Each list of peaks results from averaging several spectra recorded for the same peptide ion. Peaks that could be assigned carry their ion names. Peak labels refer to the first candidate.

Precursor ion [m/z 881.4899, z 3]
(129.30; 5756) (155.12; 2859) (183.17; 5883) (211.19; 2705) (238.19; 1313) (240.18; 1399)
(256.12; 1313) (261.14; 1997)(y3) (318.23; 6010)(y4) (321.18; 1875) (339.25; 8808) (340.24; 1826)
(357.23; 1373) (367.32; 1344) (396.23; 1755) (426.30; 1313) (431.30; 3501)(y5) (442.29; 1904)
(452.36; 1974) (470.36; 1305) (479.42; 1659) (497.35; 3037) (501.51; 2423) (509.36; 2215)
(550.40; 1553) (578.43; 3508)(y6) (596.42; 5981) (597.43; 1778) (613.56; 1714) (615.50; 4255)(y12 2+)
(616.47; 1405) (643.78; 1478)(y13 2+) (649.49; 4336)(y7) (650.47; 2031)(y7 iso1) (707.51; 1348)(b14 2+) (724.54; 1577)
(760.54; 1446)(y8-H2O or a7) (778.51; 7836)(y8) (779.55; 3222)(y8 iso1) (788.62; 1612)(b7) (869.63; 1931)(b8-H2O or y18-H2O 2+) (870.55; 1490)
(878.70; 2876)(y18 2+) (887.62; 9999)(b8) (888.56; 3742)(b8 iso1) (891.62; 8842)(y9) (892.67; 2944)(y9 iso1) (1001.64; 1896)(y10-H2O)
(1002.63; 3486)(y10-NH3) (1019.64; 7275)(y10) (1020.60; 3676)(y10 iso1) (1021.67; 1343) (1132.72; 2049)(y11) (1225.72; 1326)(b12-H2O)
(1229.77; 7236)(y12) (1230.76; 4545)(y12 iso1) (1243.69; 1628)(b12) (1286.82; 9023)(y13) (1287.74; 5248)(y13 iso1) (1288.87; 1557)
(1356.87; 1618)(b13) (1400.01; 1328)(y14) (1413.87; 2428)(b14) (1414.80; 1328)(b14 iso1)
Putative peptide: YKPIQSAVPGTTLGPIQIEAFLGGGK
Estimated confidence: high
Competing matches: none
PTMs: none; Calculated mass: 2641.4479 Da; Intensity explained: 64%; Backbone bonds with an ion: 14 of 25; Residues the ladder does not order: Y1-A7, P9-T12, G24-K26

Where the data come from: The sample under study is from Zea mays. Fragmentation type: HCD. Fragments were measured at unit resolution, so match them within 0.5 m/z.